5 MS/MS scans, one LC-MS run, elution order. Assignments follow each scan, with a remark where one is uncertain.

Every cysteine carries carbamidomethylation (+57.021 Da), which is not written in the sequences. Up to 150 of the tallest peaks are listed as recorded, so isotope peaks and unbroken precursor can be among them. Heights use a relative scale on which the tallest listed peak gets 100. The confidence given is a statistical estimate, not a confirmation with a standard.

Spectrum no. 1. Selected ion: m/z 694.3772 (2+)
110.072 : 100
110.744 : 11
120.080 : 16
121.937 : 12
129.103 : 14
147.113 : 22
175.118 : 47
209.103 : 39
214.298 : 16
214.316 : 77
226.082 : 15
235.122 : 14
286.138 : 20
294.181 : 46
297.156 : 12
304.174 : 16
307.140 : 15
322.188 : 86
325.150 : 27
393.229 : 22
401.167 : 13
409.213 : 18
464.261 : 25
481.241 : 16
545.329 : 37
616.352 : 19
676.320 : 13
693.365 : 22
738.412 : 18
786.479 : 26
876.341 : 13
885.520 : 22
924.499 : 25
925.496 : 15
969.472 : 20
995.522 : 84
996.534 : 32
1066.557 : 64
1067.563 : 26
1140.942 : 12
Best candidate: ALHAAADELLAHR (0.90)
Calculated mass: 1386.7368 Da
Ion assignments: 110.072 immonium H | 322.188 b(3) | 995.522 y(9) | 1066.557 y(10) | 175.118 y(1) | 209.103 internal HA | 996.534 y(9) iso1 | 1067.563 y(10) iso1 | 464.261 b(5) | 924.499 y(8) | 393.229 b(4) | 738.412 y(6) | 304.174 b(3)-H2O | 925.496 y(8) iso1

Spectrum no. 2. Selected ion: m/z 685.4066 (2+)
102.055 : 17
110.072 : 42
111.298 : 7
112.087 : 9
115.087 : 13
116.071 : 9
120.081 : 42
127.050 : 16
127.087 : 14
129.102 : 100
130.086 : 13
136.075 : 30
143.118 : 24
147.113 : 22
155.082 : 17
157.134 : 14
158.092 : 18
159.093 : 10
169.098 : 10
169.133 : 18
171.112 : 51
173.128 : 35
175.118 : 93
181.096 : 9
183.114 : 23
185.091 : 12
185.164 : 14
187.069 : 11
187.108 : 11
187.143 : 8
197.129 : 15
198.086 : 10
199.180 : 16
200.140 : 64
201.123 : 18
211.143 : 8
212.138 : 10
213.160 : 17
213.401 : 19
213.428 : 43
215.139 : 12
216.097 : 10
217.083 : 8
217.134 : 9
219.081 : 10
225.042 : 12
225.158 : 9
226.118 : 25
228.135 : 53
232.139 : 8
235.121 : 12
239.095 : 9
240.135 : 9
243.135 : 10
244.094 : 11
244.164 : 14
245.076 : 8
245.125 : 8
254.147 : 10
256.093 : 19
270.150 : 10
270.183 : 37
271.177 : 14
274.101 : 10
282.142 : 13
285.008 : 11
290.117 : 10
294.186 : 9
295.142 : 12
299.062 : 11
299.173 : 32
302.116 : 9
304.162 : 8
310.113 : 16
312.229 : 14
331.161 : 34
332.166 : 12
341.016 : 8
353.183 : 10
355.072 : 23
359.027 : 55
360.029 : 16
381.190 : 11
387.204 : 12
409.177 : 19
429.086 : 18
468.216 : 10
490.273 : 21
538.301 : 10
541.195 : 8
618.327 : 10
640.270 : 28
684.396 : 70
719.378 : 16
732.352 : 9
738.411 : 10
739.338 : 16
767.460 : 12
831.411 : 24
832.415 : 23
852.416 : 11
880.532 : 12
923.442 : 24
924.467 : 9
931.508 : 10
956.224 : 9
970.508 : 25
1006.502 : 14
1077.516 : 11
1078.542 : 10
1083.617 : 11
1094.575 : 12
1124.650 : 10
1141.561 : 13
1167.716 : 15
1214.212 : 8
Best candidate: VAVLGGNRIPFAR (0.99)
Calculated mass: 1368.7990 Da
Ion assignments: 175.118 y(1) | 171.112 b(2) | 120.081 immonium F | 270.183 b(3) | 970.508 y(9)-NH3 | 143.118 a(2) | 490.273 y(4) | 158.092 y(1)-NH3 | 880.532 b(9) | 767.460 b(8) | 1083.617 y(10)-NH3 | 1124.650 b(11) | 112.087 immonium R-NH3

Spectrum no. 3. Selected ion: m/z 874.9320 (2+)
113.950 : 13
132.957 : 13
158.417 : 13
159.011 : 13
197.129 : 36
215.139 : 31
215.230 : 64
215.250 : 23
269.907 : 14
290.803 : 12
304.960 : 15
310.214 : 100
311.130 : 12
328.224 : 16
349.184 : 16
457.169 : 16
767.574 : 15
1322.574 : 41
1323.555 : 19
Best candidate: ITIVPDDGGEEVVYDK (0.60)
Ion assignments: 310.214 b(3)-H2O | 1322.574 y(12) | 197.129 b(2)-H2O | 215.139 b(2) | 328.224 b(3)

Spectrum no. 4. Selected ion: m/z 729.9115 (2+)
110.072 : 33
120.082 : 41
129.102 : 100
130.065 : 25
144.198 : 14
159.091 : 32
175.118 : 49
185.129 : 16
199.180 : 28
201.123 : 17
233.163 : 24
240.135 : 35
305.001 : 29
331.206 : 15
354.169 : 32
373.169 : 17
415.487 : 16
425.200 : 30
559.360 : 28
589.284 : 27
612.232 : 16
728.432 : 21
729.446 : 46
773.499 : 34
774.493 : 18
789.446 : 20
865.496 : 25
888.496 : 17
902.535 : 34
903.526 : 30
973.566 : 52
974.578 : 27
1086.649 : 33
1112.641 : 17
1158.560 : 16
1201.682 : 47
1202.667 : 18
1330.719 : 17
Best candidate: KEDLAETLTILGR (0.99)
Calculated mass: 1457.8090 Da
Ion assignments: 973.566 y(9) | 175.118 y(1) | 1201.682 y(11) | 240.135 b(2)-H2O | 902.535 y(8) | 773.499 y(7) | 1086.649 y(10) | 559.360 y(5) | 974.578 y(9) iso1 | 373.169 b(3) | 1330.719 y(12)

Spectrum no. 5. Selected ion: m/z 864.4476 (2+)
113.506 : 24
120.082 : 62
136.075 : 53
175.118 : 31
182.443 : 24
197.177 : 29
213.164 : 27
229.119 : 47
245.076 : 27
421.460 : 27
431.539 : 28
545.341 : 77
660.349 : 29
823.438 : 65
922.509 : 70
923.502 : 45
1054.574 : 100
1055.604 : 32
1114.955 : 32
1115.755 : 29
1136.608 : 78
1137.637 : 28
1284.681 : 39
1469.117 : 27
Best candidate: IDESFTLVYDALVSR (0.90)
Calculated mass: 1726.8778 Da
Ion assignments: 545.341 y(5) | 922.509 y(8) | 823.438 y(7) | 120.082 immonium F | 136.075 immonium Y | 229.119 b(2) | 175.118 y(1) | 245.076 internal DE

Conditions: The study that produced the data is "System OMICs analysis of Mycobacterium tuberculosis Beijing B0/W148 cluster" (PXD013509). The specimen is from Mycobacterium tuberculosis. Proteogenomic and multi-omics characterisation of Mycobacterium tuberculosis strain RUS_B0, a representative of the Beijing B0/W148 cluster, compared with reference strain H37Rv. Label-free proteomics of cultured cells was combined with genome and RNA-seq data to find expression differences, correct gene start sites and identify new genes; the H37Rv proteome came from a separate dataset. Recorded for this sample: material: cells; medium: Middlebrook 7H9 with OADC; extract: whole-cell lysate, in-gel trypsin digest. The proteins underwent trypsin digestion. The experiment used Q Exactive as its mass spectrometer.